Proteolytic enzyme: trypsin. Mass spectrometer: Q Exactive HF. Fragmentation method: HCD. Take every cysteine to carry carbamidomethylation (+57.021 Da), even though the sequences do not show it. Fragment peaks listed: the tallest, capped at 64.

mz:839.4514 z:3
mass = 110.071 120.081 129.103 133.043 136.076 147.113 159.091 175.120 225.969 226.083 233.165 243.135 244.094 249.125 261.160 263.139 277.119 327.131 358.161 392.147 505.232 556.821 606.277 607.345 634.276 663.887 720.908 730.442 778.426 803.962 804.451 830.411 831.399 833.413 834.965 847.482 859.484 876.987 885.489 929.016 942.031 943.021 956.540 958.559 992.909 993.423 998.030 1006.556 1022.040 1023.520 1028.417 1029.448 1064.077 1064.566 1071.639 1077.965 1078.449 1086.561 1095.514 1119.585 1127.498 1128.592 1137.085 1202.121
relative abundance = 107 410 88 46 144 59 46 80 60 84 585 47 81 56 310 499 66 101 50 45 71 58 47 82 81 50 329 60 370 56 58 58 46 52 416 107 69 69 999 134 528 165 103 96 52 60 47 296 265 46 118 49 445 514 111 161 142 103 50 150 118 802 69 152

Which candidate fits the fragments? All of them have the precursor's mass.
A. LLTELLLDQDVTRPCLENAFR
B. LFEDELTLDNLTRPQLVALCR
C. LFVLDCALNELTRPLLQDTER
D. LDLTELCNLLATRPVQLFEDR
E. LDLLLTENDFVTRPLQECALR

The answer is LFEDELTLDNLTRPQLVALCR, option B.

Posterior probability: 0.90
Ions assigned: F immonium 120.081 | C(cam) immonium 133.043 | y1 175.120 | a2 233.165 | EL internal 243.135 | FE-CO internal 249.125 | b2 261.160 | FE internal 277.119 | DEL internal 358.161 | FED internal 392.147 | b4 505.232 | y9++ 556.821 | a5 606.277 | y10++ 607.345 | b5 634.276 | y11++ 663.887 | y12++ 720.908 | y13++ 778.426 | y14++ 834.965 | y7 859.484 | y15-NH3++ 876.987 | y15++ 885.489 | y16++ 942.031 | y8 956.540 | y17-NH3++ 998.030 | y17++ 1006.556 | y18++ 1064.077 | y19-H2O++ 1119.585 | y19++ 1128.592 | y20++ 1202.121